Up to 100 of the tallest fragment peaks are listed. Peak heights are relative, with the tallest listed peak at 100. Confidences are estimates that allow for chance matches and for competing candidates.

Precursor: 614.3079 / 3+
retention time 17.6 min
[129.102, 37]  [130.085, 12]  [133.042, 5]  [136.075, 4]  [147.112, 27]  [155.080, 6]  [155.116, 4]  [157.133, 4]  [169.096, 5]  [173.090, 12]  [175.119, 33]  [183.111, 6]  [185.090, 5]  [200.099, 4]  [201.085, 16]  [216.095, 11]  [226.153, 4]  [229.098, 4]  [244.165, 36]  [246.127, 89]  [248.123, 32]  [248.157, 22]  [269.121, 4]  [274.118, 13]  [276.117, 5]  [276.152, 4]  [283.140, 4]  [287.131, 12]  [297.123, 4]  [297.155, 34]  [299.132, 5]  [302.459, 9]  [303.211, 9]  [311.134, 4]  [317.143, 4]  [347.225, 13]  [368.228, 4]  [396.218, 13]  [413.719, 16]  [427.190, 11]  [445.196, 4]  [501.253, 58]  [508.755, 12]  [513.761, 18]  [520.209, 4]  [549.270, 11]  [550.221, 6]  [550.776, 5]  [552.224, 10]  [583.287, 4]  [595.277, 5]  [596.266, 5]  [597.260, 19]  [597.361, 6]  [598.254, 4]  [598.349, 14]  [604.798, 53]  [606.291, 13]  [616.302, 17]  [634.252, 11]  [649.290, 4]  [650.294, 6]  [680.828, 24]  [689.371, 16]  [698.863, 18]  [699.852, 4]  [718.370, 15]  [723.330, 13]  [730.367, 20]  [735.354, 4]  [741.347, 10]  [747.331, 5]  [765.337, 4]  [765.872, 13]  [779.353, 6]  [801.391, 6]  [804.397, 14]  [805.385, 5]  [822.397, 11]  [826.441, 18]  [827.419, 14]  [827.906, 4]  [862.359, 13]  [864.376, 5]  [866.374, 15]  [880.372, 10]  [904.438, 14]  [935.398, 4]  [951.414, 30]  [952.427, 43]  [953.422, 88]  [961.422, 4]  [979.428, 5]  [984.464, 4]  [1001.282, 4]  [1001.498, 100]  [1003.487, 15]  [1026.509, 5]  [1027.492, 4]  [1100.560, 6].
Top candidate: QTSQPAQVPGESAQEKR - 0.99
Mods: none | Calculated monoisotopic mass: 1839.9075 Da | Precursor mass error: -3.1 ppm | Intensity explained: 28% | Cleavages seen: 8 of 16 | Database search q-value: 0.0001 | Observed mass: 1839.902 Da
Ions assigned:
m/z 175.12: y1
m/z 303.21: y2
m/z 718.37: y6
m/z 904.44: y8
m/z 1001.50: y9
m/z 501.25: y9(2+)
m/z 1100.56: y10
m/z 550.78: y10(2+)
m/z 698.86: y13(2+)
m/z 317.14: b3
m/z 445.20: b4
m/z 741.35: b7
m/z 984.46: y9-NH3
m/z 606.29: y11-NH3(2+)
m/z 299.13: b3-H2O
m/z 427.19: b4-H2O
m/z 595.28: b6-H2O
m/z 596.27: b6-NH3
m/z 723.33: b7-H2O
m/z 822.40: b8-H2O
m/z 269.12: int. SAQ-H2O
m/z 287.13: int. SAQ
m/z 297.16: int. QPA
m/z 396.22: int. PAQV
Apparently also in the isolation window: C[+57.0215]ISSQVNC[+57.0215]EK, charge 2, m/z 612.77; its peaks: y1 147.11, b2 274.12, y2 276.15, y4 550.22, y5 649.29, y7 864.38, y8 951.41

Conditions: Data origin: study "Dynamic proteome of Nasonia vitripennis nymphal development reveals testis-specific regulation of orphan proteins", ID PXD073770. The sample was sourced from Nasonia vitripennis. Digested with trypsin. MS instrument: Q Exactive HF.